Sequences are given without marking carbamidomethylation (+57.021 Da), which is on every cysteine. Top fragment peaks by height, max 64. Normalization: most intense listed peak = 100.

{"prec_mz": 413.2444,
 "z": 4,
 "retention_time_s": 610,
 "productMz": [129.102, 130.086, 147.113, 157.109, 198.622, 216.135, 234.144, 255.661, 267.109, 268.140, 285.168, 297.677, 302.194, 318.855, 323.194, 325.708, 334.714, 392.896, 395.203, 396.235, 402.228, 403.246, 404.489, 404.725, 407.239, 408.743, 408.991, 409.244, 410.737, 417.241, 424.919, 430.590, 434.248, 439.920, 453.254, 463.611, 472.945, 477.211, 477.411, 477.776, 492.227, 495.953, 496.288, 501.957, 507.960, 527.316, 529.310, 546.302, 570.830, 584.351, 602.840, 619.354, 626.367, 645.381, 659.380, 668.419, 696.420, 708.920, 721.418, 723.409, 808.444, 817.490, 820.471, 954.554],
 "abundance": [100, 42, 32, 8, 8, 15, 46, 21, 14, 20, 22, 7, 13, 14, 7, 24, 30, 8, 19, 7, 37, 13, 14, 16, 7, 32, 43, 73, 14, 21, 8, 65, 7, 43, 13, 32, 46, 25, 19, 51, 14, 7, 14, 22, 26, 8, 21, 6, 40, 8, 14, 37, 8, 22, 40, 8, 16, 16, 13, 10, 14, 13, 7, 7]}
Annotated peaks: 129.10 y1-H2O; 130.09 y1-NH3; 147.11 y1; 198.62 b3-NH3(2+); 216.14 y2-H2O; 234.14 y2; 255.66 b4(2+); 268.14 b2-NH3; 285.17 b2; 318.86 y8(3+); 396.24 b3-NH3; 402.23 b10(3+); 408.74 precursor-H2O(4+); 408.99 precursor-NH3(4+); 409.24 y7(2+); 417.24 b7(2+); 439.92 b11(3+); 472.95 b12(3+); 477.78 y8(2+); 501.96 b13(3+); 527.32 y9(2+); 570.83 y10(2+); 602.84 b10(2+); 619.35 y11(2+); 659.38 b11(2+); 668.42 a6; 696.42 b6; 708.92 b12(2+); 817.49 y7; 954.55 y8
Candidate peptides:
1. RQKPSVHSRQLVSK (0.99)
PTMs: none
Explained intensity: 63%
Backbone bonds with an ion: 10 of 13
Residues whose order the peaks leave open: R1-Q2, S8-Q10

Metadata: Origin (species): Homo sapiens. Conditions of this sample: strain: U2OS; treatment: untreated; time: 0 h; extract: His10-SUMO-2 conjugate purification (denaturing). Digestion of the proteins employed trypsin. The fragments were produced by HCD.